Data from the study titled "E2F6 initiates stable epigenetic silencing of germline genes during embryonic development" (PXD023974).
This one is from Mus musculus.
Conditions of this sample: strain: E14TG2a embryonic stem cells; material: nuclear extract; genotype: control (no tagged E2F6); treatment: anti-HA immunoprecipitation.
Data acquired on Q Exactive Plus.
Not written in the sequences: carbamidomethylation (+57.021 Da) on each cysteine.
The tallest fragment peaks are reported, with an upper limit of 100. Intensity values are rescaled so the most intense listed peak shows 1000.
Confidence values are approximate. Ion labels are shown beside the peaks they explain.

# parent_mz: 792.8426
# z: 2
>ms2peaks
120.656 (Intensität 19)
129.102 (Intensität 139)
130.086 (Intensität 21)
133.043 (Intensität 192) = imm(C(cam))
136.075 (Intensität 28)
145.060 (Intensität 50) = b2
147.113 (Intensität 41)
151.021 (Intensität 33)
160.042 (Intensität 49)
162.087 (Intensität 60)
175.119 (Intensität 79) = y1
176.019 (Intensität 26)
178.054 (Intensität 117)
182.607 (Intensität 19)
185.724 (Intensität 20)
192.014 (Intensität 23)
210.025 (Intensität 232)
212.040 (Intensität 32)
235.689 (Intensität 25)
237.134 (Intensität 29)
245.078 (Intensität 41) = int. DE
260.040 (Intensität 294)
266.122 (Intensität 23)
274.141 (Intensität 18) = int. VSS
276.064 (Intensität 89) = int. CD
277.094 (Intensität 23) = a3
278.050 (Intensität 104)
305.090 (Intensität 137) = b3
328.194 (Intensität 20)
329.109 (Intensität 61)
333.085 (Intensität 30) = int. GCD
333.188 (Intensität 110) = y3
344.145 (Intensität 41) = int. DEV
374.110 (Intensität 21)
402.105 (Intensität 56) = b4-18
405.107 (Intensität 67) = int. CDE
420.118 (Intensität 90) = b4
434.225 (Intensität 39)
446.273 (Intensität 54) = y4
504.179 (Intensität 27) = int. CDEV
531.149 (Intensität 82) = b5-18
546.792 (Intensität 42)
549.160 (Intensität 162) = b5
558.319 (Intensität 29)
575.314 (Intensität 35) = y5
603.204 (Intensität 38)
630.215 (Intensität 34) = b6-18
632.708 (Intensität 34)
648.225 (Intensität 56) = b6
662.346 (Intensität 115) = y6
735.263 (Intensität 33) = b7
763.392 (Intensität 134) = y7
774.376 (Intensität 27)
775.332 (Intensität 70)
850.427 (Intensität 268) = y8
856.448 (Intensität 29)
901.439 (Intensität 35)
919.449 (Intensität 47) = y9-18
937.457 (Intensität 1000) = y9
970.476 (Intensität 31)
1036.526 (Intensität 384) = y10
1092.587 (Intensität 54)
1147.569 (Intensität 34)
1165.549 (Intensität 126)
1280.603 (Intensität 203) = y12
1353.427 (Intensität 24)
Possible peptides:
1. SGCDEVSSTSELGTR 0.99
Molecular formula: C60H101N19O29S; Calculated monoisotopic mass: 1583.6733 Da; Precursor error: -1.7 ppm; Matched intensity: 64%; Source protein: Zinc finger protein 106 (Znf106, O88466); Position in protein: 1476-1490; Species: Mus musculus; Precursor neutral mass: 1583.671 Da; Order not fixed by the main ion series: S1-G2, G13-T14